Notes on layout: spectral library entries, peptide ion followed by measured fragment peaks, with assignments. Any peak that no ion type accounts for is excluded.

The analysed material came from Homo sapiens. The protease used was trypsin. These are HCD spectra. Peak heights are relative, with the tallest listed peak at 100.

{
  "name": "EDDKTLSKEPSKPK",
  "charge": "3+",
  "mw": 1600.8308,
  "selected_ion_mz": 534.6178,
  "mz": [129.102, 130.086, 147.113, 185.092, 198.123, 216.134, 217.081, 226.155, 227.066, 244.129, 244.165, 245.076, 269.670, 278.676, 313.187, 327.165, 334.192, 345.176, 372.260, 430.264, 450.759, 458.258, 459.291, 470.189, 514.748, 523.750, 528.612, 538.335, 556.345, 557.822, 571.236, 589.241, 667.376, 679.382, 684.317, 685.388, 736.895, 771.343, 813.473, 899.438, 900.505, 917.444, 1028.476],
  "height": [100, 4, 12, 6, 8, 31, 4, 15, 6, 5, 42, 3, 6, 17, 27, 3, 11, 5, 7, 3, 4, 4, 9, 6, 13, 5, 6, 9, 78, 4, 10, 4, 12, 4, 8, 12, 3, 5, 4, 5, 5, 5, 4],
  "assignment": ["y_1-H2O", "y_1-NH3", "y_1", "int. PS", "int. SK-H2O", "int. SK", "a_2", "y_2-H2O", "b_2-H2O", "int. DK", "y_2", "b_2", "y_5-H2O++", "y_5++", "int. PSK", "int. DKT-H2O", "y_6-H2O++", "int. DKT", "y_3", "int. KTLS", "y_8++", "int. DKTL", "y_4", "b_4-H2O", "b_9-H2O++", "b_9++", "parent-H2O+++", "y_5-H2O", "y_5", "y_10++", "b_5-H2O", "b_5", "y_6-H2O", "y_12++", "b_6-H2O", "y_6", "y_13++", "b_7-H2O", "y_7", "b_8-H2O", "y_8", "b_8", "b_9-H2O"]
}
ID confidence: almost certain, 99%